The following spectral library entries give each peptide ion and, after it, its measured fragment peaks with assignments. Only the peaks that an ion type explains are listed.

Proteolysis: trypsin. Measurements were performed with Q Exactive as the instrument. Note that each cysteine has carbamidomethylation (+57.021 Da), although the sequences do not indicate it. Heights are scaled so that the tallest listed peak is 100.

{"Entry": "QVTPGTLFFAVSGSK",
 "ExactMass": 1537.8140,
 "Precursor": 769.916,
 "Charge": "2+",
 "mz_array": [1210.653,200.140,228.135,329.183,761.414,311.172,312.155,842.441,1311.704,695.373,760.915,605.828,378.200,210.124,548.305,1113.587,656.351,129.103,211.109,477.268,120.081,147.114,256.131,369.214,155.083,955.522,238.120,647.351],
 "intensity_array": [100,83,62,48,44,43,43,39,35,34,29,29,28,24,20,20,17,16,16,14,13,13,13,13,7,7,7,7],
 "ann": ["y12+","a2+","b2+","b3+","precursor-H2O++ isotope","b3-H2O+","b3-NH3+","y8+","y13+","y7+","precursor-H2O++","y12++","y4+","b2-H2O+","y6+","y11+","y13++","y1-H2O+","b2-NH3+","y5+","immonium F","y1+","int. TPG","int. PGTL","int. PG","y9+","int. TPG-H2O","y13-H2O++"]}
Probability correct: 99%

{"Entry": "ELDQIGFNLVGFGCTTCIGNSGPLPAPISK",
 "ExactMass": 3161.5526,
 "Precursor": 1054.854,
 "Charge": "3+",
 "mz_array": [612.373,444.283,1137.634,879.532,234.146,822.510,966.568,1250.725,357.179,486.219,1030.530,1012.518,1410.749,1080.606,599.300,1120.612,1129.593,1013.500,1511.818,244.094,581.296,917.448,340.153,468.215,432.226,1112.569,379.236,656.333,638.321,298.176,803.392,1393.708,515.320,1829.885,571.310,900.425,319.142,1612.840],
 "intensity_array": [100,93,68,38,34,20,20,17,16,16,15,15,14,13,12,11,11,11,10,10,10,9,9,9,8,8,7,7,7,7,6,6,6,6,6,6,5,4],
 "ann": ["y6+","y4+","y12+","y9+","y2+","y8+","y10+","y13+","int. LDQ","b4+","b9+","b9-H2O+","y14+","y11+","b5+","y12-NH3+","b10+","b9-NH3+","y15+","int. DQ","b5-H2O+","b8+","b3-H2O+","b4-H2O+","int. IGFN","b10-NH3+","int. PLPA","b6+","b6-H2O+","y6-NH3++","b7+","y14-NH3+","y5+","y18+","a5+","b8-NH3+","int. GFN","y16+"]}
Probability correct: 99%

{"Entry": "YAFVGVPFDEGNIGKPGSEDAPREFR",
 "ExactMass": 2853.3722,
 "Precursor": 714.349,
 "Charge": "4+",
 "mz_array": [740.025,235.108,630.804,723.364,1109.534,382.176,987.473,207.114,865.436,388.215,219.150,929.957,304.166,360.157,322.188,1061.014,247.145,773.052,779.905,707.672,538.267],
 "intensity_array": [100,32,29,28,25,21,17,17,15,14,13,13,11,10,10,9,9,7,6,6,5],
 "ann": ["y20+++","b2+","y11++","y13++","y20++","b3+","y18++","a2+","y16++","y6++","int. FV-CO","y17++","int. FVG","int. PFD","y2+","y19++","int. FV","y21+++","y14++","y19+++","b5+"]}
Probability correct: 99%

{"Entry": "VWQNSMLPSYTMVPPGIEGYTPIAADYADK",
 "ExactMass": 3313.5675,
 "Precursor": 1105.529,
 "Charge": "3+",
 "mz_array": [889.439,1777.870,963.480,859.416,679.314,1680.819,1284.622,1064.527,842.391,841.410,494.265,496.245,753.341,365.218,840.913,1583.772,746.335,1413.660,580.247,286.156,880.432,1537.720,333.178,449.206,611.271,1759.848,262.141,1289.601],
 "intensity_array": [100,29,17,13,9,8,8,8,8,7,7,6,5,5,5,4,4,4,4,4,3,3,3,3,3,3,3,3],
 "ann": ["y17++","y17+","y9+","b7+","int. PSYTMV","y16+","y12+","y10+","b7-NH3+","b7-H2O+","int. PPGIE","y4+","y7+","int. PPGI","y16++","y15+","b6+","y13+","int. PSYTM","b2+","y17-H2O++","b13+","y3+","int. PSYT","y5+","y17-H2O+","y2+","b11-H2O+"]}
Probability correct: 99%

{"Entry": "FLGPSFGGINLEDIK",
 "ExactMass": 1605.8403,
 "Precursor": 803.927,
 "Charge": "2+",
 "mz_array": [958.522,120.081,233.166,1346.706,1105.594,645.342,1192.628,260.198,731.396,901.507,129.103,147.113,261.161,127.087,1289.685,673.855,844.477,155.082,242.114,318.182,130.086,185.092,224.103,1232.651,504.269],
 "intensity_array": [100,75,62,42,40,37,31,29,25,23,23,23,22,21,20,20,16,15,14,12,10,10,10,10,9],
 "ann": ["y9+","immonium F","a2+","y13+","y10+","y12++","y11+","y2+","y6+","y8+","y1-H2O+","y1+","b2+","int. GP-CO","y12+","y13++","y7+","int. GP","int. GPS","b3+","y1-NH3+","int. PS","int. GPS-H2O","b12+","y4+"]}
Probability correct: 99%